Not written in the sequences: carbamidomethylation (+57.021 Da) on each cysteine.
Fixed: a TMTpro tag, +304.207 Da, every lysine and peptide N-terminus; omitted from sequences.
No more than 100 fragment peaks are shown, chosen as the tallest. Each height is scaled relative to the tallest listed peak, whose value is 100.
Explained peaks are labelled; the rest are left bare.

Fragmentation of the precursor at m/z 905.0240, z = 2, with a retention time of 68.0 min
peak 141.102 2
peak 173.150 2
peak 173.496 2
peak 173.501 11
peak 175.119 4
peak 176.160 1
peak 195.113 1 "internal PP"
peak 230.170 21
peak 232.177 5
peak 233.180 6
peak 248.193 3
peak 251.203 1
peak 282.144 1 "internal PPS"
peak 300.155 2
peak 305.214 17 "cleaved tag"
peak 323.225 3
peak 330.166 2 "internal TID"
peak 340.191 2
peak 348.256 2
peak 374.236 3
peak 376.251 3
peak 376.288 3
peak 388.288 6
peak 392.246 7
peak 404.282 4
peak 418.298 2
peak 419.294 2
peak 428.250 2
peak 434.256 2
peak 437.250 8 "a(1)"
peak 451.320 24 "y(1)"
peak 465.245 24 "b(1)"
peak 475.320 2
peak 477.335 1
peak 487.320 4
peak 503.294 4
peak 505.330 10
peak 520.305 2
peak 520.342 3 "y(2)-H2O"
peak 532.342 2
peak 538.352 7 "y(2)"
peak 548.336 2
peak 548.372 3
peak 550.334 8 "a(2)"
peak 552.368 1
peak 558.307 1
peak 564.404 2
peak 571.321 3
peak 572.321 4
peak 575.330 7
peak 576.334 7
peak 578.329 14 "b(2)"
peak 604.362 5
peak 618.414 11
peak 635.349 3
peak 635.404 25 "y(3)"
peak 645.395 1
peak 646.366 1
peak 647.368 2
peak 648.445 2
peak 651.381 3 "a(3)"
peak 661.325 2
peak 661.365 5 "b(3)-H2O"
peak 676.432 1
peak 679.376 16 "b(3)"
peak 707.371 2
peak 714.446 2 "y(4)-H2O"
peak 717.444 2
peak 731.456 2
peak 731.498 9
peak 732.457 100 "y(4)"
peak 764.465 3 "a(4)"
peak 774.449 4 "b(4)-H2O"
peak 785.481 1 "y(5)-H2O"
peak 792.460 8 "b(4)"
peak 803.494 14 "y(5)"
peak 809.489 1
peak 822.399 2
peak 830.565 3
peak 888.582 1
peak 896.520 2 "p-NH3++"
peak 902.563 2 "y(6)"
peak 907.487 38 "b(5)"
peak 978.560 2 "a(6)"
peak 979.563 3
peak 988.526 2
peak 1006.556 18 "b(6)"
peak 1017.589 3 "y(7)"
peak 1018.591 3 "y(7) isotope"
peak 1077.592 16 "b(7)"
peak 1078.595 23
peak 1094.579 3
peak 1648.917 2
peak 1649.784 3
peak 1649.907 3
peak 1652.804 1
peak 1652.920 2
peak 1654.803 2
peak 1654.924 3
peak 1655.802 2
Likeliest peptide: CLTIDVAPPSK [99%]
Modifications: only the fixed ones | Elemental formula: C68[13C]14H139N15[15N]4O23S | Error: -1.6 ppm | Intensity explained: 59% | Bond coverage: 10 of 10 | Taxon: Rattus norvegicus | Observed mass: 1808.033 Da | Order not fixed by the main ion series: none

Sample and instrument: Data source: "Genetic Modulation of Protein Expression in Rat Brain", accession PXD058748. The origin of the sample is Rattus norvegicus. Sample details: material: whole brain. Protease used: trypsin. Instrument: Orbitrap Fusion; fragmentation: HCD.